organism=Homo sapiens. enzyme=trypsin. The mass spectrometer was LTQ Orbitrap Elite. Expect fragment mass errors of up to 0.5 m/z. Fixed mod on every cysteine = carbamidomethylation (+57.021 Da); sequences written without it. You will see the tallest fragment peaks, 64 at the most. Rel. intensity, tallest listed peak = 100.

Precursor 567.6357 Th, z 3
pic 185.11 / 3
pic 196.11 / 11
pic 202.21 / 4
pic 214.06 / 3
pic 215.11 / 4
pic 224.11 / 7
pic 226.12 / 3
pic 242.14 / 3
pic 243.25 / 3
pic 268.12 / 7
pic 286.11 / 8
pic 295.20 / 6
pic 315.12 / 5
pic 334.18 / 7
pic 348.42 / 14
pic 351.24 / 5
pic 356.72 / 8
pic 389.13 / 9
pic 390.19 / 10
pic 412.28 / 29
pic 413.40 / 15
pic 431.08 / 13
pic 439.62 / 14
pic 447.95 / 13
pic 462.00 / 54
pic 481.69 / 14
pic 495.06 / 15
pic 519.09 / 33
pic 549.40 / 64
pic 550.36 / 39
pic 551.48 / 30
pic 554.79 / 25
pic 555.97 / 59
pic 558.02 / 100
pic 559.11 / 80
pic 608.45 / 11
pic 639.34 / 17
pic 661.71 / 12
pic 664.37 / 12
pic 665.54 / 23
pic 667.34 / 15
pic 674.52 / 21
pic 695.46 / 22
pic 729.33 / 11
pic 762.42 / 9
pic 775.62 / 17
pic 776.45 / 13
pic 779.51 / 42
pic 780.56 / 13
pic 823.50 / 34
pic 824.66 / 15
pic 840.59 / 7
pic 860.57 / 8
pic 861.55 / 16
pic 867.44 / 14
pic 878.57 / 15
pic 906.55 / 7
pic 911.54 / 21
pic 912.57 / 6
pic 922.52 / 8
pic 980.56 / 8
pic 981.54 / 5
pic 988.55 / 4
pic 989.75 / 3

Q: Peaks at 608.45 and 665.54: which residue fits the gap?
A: Gap of 57.09 observed, consistent with residue mass 57.02 for glycine (G).

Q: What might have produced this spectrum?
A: AHLMEIQVNGGTVAEK[+4.0251]
Assignment confidence: 99%
Alternatives: none in contention

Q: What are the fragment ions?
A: y3-NH3+ at 334.18; b6++ at 348.42; y3+ at 351.24; y8++ at 390.19; b7++ at 412.28; b8++ at 462.00; b9++ at 519.09; y6+ at 608.45; y7+ at 665.54; b6+ at 695.46; y8+ at 779.51; y8+ isotope at 780.56; b7+ at 823.50; b7+ isotope at 824.66; y9-H2O+ at 860.57; y9-NH3+ at 861.55; y9+ at 878.57; b8+ at 922.52

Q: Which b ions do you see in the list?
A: b6, b7, b8 and b9.